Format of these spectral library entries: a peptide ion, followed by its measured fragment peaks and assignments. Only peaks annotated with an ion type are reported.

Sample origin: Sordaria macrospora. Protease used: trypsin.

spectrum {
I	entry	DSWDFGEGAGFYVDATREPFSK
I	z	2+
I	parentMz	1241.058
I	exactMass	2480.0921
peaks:
234.145[207] y2
302.113[235] internal-WD
371.134[188] b3-H2O
389.144[201] b3
478.267[528] y4
486.166[126] b4-H2O
504.173[414] b4
589.300[89] y5-H2O
651.242[72] b5
763.411[118] y6
864.457[228] y7
935.492[799] y8
965.361[92] b9
1050.524[425] y9
1149.592[479] y10
1232.553[227] precursor-NH3(2+)
1312.657[651] y11
1516.742[1000] y13
1587.786[179] y14
1588.776[210] y14 13C
1644.803[499] y15
1830.852[612] y17
1977.940[175] y18
2003.829[295] b18
2092.965[157] y19
}
Estimated confidence: firm

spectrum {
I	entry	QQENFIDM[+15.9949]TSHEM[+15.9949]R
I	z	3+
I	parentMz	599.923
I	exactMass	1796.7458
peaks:
175.119[323] y1
239.113[146] b2-H2O
240.097[1000] b2-NH3
258.155[278] y2-CH4SO
322.153[218] y2
387.199[167] y3-CH4SO
451.195[171] y3
482.197[315] b4-H2O
483.186[171] b4-NH3
487.703[138] y8-CH4SO(2+)
519.700[170] y8(2+)
524.258[233] y4-CH4SO
588.251[463] y4
611.283[391] y5-CH4SO
629.264[610] b5-H2O
675.295[466] y5
712.334[326] y6-CH4SO
776.328[421] y6
858.371[429] b7-NH3
974.400[954] y8-CH4SO
}
Estimated confidence: firm

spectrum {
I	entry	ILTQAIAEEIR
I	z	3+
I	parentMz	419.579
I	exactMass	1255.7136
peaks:
102.055[75] E immonium
158.092[46] y1-NH3
173.092[63] internal-AE-CO
175.119[191] y1
185.128[47] internal-AI
199.181[144] a2
201.087[75] internal-AE
215.138[68] internal-LT
227.176[114] b2
230.113[141] internal-TQ
243.134[54] internal-EI
271.177[51] y2-NH3
288.203[312] y2
301.151[143] internal-TQA
330.128[53] internal-AEE
343.197[53] internal-LTQ
414.234[209] internal-LTQA
417.245[207] y3
438.273[58] b4-H2O
456.283[74] b4
499.327[65] a5
509.306[68] b5-H2O
510.297[44] b5-NH3
527.319[168] b5
528.273[43] y4-H2O
546.288[336] y4
617.323[1000] y5
730.410[92] y6
801.444[101] y7
}
Estimated confidence: firm

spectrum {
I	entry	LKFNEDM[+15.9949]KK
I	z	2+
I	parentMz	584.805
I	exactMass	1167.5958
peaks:
84.081[153] K-NH3 immonium
86.097[84] L/I immonium
129.102[1000] y1-H2O
242.185[120] b2
389.249[30] b3
422.240[36] y3
496.265[53] y8-CH4SO(2+)
528.265[59] y8(2+)
716.349[65] y6-CH4SO
780.351[83] y6
863.422[235] y7-CH4SO
927.431[371] y7
}
Estimated confidence: firm